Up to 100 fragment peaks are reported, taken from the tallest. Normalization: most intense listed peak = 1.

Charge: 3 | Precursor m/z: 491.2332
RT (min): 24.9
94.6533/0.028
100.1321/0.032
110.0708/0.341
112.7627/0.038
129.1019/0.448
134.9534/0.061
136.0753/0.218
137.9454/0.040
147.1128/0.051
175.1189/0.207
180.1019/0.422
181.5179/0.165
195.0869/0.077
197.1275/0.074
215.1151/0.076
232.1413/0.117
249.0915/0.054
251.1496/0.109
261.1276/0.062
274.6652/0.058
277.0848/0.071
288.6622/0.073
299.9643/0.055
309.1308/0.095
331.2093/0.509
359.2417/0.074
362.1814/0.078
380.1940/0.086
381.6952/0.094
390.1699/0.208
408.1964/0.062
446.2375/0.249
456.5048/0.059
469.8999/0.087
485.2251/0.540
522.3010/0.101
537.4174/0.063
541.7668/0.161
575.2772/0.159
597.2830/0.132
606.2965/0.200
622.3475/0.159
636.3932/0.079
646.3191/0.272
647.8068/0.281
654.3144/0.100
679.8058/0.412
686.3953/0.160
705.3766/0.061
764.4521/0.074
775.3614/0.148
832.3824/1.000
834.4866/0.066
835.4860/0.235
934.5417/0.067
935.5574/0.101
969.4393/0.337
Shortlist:
1. LM(+15.99)ELHGEAEDVGR (prob. 99%)
Mods: oxidation on M2 | Chemical formula: C60H98N18O23S | Theoretical neutral mass: 1470.6773 Da | Precursor error: +0.3 ppm | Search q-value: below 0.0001 | Organism: Toxoplasma gondii | Measured neutral mass: 1470.678 Da
Interpreted peaks: 175.1189 y1; 232.1413 y2; 331.2093 y3; 446.2375 y4; 575.2772 y5; 646.3191 y6; 775.3614 y7; 832.3824 y8; 969.4393 y9; 485.2251 y9 2+; 541.7668 y10 2+; 679.8058 y12 2+; 261.1276 b2; 390.1699 b3; 215.1151 y2-NH3; 597.2830 y11-H2O 2+; 647.8068 y12-CH4SO 2+; 197.1275 b2-CH4SO; 469.8999 prec-CH4SO 3+; 195.0869 int(HG); 249.0915 int(M(+15.99)E-CO); 251.1496 int(LH); 277.0848 int(M(+15.99)E); 362.1814 int(ELH-H2O); 380.1940 int(ELH); 110.0708 imm H

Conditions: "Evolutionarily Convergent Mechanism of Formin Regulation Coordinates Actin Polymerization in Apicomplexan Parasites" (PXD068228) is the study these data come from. Taxonomy: Toxoplasma gondii ME49. Digestion enzyme: trypsin. The experiment used Orbitrap Eclipse as its mass spectrometer.